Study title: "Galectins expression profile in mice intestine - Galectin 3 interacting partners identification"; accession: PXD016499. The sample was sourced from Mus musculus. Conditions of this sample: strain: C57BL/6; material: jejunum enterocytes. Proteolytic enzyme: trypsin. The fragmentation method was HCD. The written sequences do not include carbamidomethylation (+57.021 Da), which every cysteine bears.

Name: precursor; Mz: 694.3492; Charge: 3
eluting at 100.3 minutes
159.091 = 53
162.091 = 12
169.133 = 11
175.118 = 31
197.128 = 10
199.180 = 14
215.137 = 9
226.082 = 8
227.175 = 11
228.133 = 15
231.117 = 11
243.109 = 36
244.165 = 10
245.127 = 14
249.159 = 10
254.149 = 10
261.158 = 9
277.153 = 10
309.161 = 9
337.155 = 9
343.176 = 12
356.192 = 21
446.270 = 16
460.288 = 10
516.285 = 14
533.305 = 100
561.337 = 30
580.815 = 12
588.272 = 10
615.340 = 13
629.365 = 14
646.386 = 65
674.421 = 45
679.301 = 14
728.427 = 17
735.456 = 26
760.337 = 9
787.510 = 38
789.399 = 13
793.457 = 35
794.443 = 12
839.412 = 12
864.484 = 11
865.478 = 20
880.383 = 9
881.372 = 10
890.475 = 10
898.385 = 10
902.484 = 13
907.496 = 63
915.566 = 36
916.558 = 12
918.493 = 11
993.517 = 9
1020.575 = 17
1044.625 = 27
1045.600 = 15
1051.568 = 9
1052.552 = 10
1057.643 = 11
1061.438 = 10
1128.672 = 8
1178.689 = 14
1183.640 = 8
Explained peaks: 175.118 is y1; 446.270 is y4; 533.305 is y5; 646.386 is y6; 793.457 is y7; 907.496 is y8; 1020.575 is y9; 1183.640 is y10; 243.109 is b2; 356.192 is b3; 898.385 is b7; 1061.438 is b8; 245.127 is y2-NH3; 516.285 is y5-NH3; 629.365 is y6-NH3; 890.475 is y8-NH3; 226.082 is b2-NH3; 880.383 is b7-H2O; 881.372 is b7-NH3; 228.133 is internal LN; 249.159 is internal LY-CO; 261.158 is internal FI; 277.153 is internal LY
Match: NQLYESYYLNFISAISR [very strong, 99%]
PTMs: none; Chemical formula: C96H141N23O29; Calculated monoisotopic mass: 2080.0266 Da; Precursor mass error: -0.4 ppm; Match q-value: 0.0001; Species: Mus musculus; Observed mass: 2080.026 Da; Stretches of unproven order: N1-Q2, Y4-Y7, A14-S16